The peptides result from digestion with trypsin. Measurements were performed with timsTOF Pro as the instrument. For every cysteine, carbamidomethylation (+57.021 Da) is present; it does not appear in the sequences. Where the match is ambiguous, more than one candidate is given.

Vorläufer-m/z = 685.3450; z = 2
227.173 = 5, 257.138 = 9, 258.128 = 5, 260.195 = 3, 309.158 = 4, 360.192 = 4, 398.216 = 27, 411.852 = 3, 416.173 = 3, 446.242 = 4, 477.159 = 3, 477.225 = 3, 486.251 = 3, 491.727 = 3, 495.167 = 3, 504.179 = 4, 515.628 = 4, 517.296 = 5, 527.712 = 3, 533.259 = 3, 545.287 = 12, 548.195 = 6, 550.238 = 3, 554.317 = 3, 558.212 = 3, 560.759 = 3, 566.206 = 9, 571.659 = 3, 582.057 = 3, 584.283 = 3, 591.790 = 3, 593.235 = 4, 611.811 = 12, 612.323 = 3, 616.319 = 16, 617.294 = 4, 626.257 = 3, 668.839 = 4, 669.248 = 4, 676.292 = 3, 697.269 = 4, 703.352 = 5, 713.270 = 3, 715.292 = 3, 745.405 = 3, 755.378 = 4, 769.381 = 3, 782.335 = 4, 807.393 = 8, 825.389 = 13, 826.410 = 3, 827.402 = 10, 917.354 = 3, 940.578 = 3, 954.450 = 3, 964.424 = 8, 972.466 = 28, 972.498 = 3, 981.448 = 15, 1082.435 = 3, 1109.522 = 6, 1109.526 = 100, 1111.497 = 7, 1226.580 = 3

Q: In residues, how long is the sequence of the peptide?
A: Length: 11 residues.

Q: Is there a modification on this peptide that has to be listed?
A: Nope.

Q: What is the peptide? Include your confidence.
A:
1. FLHFASDYEIK (confidence 98%)

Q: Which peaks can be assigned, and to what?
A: [(260.195, "y2"), (398.216, "b3"), (495.167, "internal-SDYE"), (545.287, "b4"), (611.811, "y10(2+)"), (616.319, "b5"), (703.352, "b6"), (807.393, "y7-H2O"), (825.389, "y7"), (954.450, "y8-H2O"), (972.466, "y8"), (981.448, "b8"), (1109.526, "y9")]

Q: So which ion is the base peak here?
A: At m/z 1109.526 the ion is y9, which denotes the last 9 residues (HFASDYEIK), charge 1+.

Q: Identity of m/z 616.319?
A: m/z 616.319 is identified as b5, representing the first 5 residues (FLHFA), charge 1+.

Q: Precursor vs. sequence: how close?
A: m/z calculated: 685.3430. Resulting error: +3.0 ppm.